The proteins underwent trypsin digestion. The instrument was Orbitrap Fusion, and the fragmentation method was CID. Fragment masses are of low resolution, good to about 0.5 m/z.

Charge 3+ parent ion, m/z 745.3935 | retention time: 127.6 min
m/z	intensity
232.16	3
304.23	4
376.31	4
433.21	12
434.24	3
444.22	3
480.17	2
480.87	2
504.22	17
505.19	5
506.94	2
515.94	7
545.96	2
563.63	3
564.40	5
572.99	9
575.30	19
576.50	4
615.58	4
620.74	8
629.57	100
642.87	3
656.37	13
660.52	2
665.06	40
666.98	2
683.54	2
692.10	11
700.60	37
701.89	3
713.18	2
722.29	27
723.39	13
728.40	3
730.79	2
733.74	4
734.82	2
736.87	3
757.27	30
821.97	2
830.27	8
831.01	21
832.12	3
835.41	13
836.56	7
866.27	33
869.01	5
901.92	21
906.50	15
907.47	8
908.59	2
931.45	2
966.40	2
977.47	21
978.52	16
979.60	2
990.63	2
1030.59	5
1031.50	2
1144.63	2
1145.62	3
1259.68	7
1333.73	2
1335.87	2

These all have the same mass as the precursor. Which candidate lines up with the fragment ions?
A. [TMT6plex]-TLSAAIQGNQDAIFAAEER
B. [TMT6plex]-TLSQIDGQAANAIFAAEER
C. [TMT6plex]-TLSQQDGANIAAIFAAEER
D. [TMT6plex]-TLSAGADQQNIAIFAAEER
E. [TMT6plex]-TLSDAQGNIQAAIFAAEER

[TMT6plex]-TLSQQDGANIAAIFAAEER, candidate C.

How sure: 99%
Fragment ions: 304.23: y2, 433.21: y3, 434.24: y3 M+1, 444.22: b2, 504.22: y4, 505.19: y4 M+1, 545.96: y10^2+, 572.99: b9^2+, 575.30: y5, 576.50: y5 M+1, 620.74: b10-H2O^2+ or b10-NH3^2+, 629.57: b10^2+, 665.06: b11^2+, 666.98: y13^2+, 700.60: b12^2+, 722.29: y6, 723.39: y6 M+1, 757.27: b13^2+, 835.41: y7, 836.56: y7 M+1, 866.27: b15^2+, 901.92: b16^2+, 906.50: y8, 907.47: y8 M+1, 977.47: y9, 978.52: y9 M+1, 1144.63: b9